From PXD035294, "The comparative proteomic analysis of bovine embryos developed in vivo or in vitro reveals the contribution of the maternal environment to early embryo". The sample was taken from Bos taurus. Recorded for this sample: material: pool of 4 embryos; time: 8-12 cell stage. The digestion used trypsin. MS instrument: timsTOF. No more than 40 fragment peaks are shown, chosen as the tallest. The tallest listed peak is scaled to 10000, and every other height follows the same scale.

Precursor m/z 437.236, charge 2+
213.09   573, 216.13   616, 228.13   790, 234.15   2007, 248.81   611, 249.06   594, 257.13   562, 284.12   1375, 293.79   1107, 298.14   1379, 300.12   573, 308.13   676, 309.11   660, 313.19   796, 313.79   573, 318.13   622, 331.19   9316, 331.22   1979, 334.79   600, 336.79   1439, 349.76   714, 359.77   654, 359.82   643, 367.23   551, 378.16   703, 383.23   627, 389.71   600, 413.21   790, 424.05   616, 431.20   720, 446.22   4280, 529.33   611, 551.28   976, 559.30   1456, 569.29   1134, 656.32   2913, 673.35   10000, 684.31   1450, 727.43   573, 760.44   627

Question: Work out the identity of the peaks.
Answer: 234.15 (y2), 331.19 (y3), 446.22 (y4), 559.30 (y5), 673.35 (y6), 216.13 (y2-H2O), 313.19 (y3-H2O), 656.32 (y6-NH3), 298.14 (b3-NH3), 228.13 (internal-LN), 300.12 (internal-DPS)

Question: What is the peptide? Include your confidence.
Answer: SLNLDPSK
Confidence: 0.99